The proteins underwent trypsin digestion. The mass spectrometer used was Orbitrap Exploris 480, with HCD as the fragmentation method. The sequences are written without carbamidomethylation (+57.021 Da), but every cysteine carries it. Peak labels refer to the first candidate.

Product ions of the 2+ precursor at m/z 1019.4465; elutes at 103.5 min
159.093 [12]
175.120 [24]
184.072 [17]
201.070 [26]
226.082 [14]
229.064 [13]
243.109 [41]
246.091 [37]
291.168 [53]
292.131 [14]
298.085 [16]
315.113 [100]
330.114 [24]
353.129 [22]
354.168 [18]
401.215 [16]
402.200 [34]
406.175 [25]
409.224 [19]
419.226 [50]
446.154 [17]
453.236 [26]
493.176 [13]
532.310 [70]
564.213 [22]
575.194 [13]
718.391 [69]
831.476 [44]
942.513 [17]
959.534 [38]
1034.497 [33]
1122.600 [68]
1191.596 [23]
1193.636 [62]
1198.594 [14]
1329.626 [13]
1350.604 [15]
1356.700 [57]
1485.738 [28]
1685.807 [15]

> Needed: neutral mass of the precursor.
A neutral mass of 2036.878 Da follows from (m/z − 1.00728) × 2.

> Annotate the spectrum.
291.168: y3, 419.226: y4, 532.310: y5, 718.391: y6, 831.476: y7, 959.534: y8, 1122.600: y9, 1193.636: y10, 1356.700: y11, 1485.738: y12, 246.091: b2, 401.215: y4-H2O, 402.200: y4-NH3, 942.513: y8-NH3, 229.064: b2-NH3, 292.131: YQ internal, 159.093: imm(W)

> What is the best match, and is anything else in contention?
MNCM[Oxidation]EYAYQLWLQGSK, very high, 99%

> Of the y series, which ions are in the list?
y3, y4, y5, y6, y7, y8, y9, y10, y11 and y12.